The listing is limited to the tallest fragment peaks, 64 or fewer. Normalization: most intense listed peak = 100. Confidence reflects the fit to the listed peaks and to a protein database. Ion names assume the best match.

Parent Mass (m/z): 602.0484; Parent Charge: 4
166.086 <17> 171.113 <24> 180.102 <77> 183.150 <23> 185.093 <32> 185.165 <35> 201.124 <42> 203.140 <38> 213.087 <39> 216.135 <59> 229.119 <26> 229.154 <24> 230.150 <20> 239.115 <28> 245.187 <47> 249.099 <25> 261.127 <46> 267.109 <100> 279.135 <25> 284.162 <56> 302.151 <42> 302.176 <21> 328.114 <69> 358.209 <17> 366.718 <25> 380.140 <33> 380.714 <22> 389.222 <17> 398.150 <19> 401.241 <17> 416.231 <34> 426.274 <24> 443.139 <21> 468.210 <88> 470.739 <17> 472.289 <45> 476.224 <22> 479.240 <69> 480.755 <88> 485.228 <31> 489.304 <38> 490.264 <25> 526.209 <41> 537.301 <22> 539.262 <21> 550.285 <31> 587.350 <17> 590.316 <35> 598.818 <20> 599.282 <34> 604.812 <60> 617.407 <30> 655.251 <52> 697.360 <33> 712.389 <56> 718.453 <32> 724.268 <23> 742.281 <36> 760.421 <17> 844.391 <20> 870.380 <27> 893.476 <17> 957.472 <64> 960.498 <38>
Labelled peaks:
- 203.140: y(2) +AL
- 489.304: y(5) +SKA
- 718.453: y(7) +TK
- 604.812: y(11)²⁺
- 267.109: b(2) +HE
- 398.150: b(3) +M
- 526.209: b(4) +Q
- 655.251: b(5) +E
- 742.281: b(6) +S
- 870.380: b(7) +K
- 485.228: b(8)²⁺ +V
- 599.282: b(10)²⁺ +ID
- 490.264: y(9)-NH3²⁺
- 249.099: b(2)-H2O
- 380.140: b(3)-H2O
- 724.268: b(6)-H2O
- 476.224: b(8)-H2O²⁺
- 239.115: a(2)
- 328.114: int DPD
- 358.209: int SKAA
- 443.139: int DPDD
Potential peptides:
- HEMQESKVIDPDDYTKSKAAL, 0.99
Modified residues: none; Elemental formula: C103H165N27O37S; Calculated monoisotopic mass: 2404.1580 Da; Mass error: +2.7 ppm; Explained intensity: 34%; Source protein: ATP synthase subunit beta (atpD, A0A0K2G7Z8); Position in protein: 200-220; Species: Nitrospira moscoviensis

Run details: Species: Nitrospira moscoviensis. Digestion protease: chymotrypsin. Run on Q Exactive.